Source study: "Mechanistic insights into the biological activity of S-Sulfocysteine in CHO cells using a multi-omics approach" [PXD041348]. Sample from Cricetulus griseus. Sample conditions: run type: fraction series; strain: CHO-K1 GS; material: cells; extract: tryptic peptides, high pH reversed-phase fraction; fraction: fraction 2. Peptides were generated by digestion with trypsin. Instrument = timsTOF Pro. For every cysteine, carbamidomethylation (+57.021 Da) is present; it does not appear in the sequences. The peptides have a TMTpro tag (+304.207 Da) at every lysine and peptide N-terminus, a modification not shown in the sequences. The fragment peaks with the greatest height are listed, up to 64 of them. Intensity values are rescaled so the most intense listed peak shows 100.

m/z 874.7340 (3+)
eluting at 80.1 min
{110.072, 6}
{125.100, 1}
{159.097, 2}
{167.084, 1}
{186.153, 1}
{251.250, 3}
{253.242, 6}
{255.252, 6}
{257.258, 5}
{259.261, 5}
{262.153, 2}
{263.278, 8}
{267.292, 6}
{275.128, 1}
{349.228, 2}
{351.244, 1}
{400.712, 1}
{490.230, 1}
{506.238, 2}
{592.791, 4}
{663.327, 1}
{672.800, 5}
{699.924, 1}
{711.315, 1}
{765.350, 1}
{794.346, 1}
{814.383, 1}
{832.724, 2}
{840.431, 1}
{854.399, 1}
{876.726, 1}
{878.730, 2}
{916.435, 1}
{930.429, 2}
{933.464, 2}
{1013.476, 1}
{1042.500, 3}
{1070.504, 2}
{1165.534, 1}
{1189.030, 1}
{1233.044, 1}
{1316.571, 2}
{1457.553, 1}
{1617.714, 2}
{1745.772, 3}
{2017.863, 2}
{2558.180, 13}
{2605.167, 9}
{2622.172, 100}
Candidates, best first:
  CQPNEHNCLGTELCVPM[Oxidation]SR, probability 90%
Modifications: oxidation on M17; Precursor error: +0.9 ppm; Share of listed intensity explained: 10%; Cleavages seen: 7 of 18; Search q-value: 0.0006; Observed mass: 2621.180 Da; Order not fixed by the main ion series: C1-H6, N7-C8, G10-L13, P16-M17, S18-R19
Annotation: y2 (262.15) | y4 (506.24) | y6 (765.35) | y10 (1165.53) | b6 (1070.50) | b8^2+ (672.80) | b14 (2017.86) | y12-NH3^2+ (711.32) | Imm-H (110.07)